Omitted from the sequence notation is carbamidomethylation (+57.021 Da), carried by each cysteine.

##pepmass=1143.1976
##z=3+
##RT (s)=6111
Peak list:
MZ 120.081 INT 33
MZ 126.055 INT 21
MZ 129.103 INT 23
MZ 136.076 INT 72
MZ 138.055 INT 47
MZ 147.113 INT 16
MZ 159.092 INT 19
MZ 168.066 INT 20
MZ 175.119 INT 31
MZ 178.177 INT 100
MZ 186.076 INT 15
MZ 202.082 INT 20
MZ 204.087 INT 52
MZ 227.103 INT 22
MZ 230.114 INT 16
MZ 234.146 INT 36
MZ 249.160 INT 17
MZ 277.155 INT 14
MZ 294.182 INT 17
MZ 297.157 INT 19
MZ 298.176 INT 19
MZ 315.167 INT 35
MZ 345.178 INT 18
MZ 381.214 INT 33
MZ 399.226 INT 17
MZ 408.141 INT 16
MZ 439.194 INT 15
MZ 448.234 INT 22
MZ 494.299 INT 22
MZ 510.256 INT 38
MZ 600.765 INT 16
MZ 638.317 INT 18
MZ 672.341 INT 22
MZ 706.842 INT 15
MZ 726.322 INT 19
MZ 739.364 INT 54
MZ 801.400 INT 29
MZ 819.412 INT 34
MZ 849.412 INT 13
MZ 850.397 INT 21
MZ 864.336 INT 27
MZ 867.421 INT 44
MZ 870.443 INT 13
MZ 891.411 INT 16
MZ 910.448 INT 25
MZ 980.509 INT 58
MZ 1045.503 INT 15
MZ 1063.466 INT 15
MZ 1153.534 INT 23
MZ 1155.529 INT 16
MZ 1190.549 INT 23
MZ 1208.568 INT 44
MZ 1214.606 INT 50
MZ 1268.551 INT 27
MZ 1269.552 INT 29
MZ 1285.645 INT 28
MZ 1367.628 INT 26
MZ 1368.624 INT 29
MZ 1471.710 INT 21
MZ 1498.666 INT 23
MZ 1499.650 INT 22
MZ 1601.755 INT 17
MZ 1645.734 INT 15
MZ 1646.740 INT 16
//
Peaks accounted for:
imm Y	136.076
y8	980.509
y6	739.364
y10	1214.606
y7	867.421
b10	1208.568
y4	510.256
y2	234.146
b7	819.412
b4-H2O	381.214
imm F	120.081
b7-H2O	801.400
y11	1285.645
y1-H2O	129.103
b10-H2O	1190.549
b6	672.341
int PE	227.103
b5-H2O	494.299
y13	1471.710
y7-NH3	850.397
int SN	202.082
b3	298.176
y5	638.317
y3-H2O	345.178
b4	399.226
int YI-CO	249.160
y1	147.113
b15-H2O	1646.740
int QT	230.114
int YED	408.141
b9	1045.503
int YI	277.155
y7-H2O	849.412
Proposed sequence: SPLTICFPEYPGSNTYEDAAAYIQTQFESK
Match probability: 99%
Mods: only the fixed ones; Formula: C154H223N35O52S; Theoretical neutral mass: 3426.5602 Da; Bond coverage: 16 of 29; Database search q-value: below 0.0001; Species: Mus musculus; Precursor neutral mass: 3426.571 Da; Order not fixed by the main ion series: S1-L3, I5-C6, P8-E9, P11-E17, D18-A19, A21-Y22, F27-E28

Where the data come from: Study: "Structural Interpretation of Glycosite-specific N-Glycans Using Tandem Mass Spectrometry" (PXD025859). Experimental condition: organism: Mus musculus; material: brain; treatment: untreated; extract: MAX glycopeptide enrichment. Proteolysis was carried out with trypsin. Spectra were recorded on Orbitrap Fusion Lumos using HCD fragmentation.